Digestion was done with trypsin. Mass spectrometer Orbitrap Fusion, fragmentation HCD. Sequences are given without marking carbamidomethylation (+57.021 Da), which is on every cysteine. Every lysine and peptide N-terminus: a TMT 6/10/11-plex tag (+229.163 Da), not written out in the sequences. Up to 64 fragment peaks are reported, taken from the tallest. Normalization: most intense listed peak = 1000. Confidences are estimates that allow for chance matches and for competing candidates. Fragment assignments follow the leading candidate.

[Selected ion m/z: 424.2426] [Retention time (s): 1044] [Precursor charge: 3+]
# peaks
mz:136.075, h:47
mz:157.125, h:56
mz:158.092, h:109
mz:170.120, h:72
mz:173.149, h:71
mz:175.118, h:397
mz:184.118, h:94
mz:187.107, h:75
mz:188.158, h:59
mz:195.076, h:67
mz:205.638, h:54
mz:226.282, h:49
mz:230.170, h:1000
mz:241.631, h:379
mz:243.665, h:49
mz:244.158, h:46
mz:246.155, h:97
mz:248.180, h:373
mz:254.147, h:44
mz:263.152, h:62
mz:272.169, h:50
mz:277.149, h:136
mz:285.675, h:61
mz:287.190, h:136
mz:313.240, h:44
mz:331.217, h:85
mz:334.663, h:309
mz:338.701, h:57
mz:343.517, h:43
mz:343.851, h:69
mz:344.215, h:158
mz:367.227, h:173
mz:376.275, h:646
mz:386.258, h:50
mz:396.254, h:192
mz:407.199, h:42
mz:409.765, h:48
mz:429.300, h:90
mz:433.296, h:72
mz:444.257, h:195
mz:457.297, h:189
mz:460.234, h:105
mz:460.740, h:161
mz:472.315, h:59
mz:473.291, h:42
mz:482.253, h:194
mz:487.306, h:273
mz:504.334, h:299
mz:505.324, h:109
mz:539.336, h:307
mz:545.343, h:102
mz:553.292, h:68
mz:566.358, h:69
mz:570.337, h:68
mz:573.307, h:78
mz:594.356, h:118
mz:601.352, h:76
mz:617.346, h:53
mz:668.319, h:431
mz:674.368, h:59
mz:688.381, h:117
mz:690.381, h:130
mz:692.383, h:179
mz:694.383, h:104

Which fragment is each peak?
230.170 = cleaved tag; 376.275 = y1; 668.319 = b4; 241.631 = b2²⁺; 334.663 = b4²⁺; 504.334 = y2; 487.306 = y2-NH3; 482.253 = b2; 367.227 = b1; 277.149 = b3²⁺; 184.118 = b1²⁺; 553.292 = b3; 244.158 = y2-NH3²⁺

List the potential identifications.
#1 HDADVQK | 99%

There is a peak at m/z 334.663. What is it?
The signal at m/z 334.663 is annotated b4²⁺: the first 4 residues (HDAD), charge 2+.